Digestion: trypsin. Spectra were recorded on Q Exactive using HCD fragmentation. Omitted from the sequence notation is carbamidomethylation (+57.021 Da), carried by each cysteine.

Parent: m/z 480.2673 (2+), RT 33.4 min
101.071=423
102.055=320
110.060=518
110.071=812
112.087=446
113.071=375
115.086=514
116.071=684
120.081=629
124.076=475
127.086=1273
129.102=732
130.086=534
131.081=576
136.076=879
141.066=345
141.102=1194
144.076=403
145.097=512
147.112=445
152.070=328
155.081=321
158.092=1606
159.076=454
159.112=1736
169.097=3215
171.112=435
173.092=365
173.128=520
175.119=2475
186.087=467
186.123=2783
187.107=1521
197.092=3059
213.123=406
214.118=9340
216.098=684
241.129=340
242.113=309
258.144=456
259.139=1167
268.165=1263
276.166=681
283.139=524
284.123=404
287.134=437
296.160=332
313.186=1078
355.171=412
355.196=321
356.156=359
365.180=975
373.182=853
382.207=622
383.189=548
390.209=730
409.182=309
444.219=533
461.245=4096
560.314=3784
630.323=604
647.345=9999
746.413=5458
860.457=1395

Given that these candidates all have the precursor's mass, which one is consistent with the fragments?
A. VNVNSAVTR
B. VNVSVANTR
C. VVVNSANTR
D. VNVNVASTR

(B)

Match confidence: 0.99
Ion assignments:
y6 647.35
b2 214.12
y7 746.41
y4 461.25
y5 560.31
internal-VS-H2O 169.10
b2-NH3 197.09
a2 186.12
y1 175.12
internal-VS-CO 159.11
y1-NH3 158.09
internal-VS 187.11
y8 860.46
y2-NH3 259.14
b3 313.19
y3-NH3 373.18
y3 390.21
internal-NT 216.10
y2 276.17
b4-H2O 382.21
y6-NH3 630.32
b4-NH3 383.19
y4-NH3 444.22
internal-AN 186.09
internal-SVA 258.14
imm. R-NH3 112.09
internal-ANT 287.13
internal-VA 171.11
b3-NH3 296.16